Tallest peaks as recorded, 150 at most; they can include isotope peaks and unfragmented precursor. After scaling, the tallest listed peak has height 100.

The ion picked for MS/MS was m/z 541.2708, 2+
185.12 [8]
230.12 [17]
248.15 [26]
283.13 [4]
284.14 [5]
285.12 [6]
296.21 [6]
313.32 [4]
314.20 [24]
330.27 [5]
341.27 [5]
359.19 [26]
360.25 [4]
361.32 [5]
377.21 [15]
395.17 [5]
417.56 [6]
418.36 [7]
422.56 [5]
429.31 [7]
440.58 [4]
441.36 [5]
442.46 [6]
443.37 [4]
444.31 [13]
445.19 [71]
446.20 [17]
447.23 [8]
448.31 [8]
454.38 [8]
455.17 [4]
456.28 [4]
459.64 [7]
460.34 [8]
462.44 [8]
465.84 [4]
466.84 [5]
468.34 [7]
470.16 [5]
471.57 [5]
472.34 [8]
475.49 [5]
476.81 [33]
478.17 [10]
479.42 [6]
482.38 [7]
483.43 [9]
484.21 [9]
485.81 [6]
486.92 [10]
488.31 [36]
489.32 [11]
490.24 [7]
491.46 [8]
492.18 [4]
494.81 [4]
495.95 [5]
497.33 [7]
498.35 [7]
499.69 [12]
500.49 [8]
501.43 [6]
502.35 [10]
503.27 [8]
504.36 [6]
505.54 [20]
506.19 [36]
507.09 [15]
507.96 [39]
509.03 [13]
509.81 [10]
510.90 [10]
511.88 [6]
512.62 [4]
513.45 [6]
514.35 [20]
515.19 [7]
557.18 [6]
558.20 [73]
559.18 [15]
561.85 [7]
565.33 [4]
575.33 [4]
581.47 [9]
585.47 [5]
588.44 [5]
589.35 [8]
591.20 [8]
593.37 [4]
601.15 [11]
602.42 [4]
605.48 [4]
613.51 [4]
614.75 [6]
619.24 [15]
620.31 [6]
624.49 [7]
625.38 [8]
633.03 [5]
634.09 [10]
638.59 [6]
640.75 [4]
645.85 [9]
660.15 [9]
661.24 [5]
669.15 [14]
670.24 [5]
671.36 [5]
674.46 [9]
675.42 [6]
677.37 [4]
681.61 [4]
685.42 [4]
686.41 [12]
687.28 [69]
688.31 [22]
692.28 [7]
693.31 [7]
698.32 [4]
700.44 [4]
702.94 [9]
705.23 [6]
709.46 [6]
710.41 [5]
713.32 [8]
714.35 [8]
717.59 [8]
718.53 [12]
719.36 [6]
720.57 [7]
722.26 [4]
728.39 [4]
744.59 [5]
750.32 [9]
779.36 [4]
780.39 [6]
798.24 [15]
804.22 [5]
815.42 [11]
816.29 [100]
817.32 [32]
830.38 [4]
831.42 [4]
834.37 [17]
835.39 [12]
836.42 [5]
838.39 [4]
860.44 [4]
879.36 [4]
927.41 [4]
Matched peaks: 816.29: y6, 558.20: y4, 445.19: y3, 687.28: y5, 506.19: b4-H2O, 476.81: y7^2, 817.32: y6 isotope, 248.15: b2-H2O, 314.20: y2, 688.31: y5 isotope, 446.20: y3 isotope, 377.21: b3-H2O, 619.24: b5-H2O, 559.18: y4 isotope, 507.09: b4-H2O isotope, 750.32: b6-H2O, 185.12: y1, 395.17: b3, 879.36: b7-H2O
Proposed peptide: EK(+8)EELMER(+10)
ID confidence: almost certain
Theoretical neutral mass: 1080.5240 Da; Mass error: +2.8 ppm; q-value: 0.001; Residues whose order the peaks leave open: none

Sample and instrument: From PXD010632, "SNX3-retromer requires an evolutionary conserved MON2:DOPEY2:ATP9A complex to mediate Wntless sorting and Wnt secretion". Sample from Homo sapiens. The sample: strain: RPE-1; material: cell lysate; extract: GFP nanotrap immunoprecipitation; silac channels: GFP (light), GFP-SNX3 (medium), GFP-SNX12 (heavy). Proteolysis was carried out with trypsin. Precursors were fragmented using CID; instrument: LTQ Orbitrap Velos. Low-resolution MS/MS; allow 0.5 m/z on fragment masses.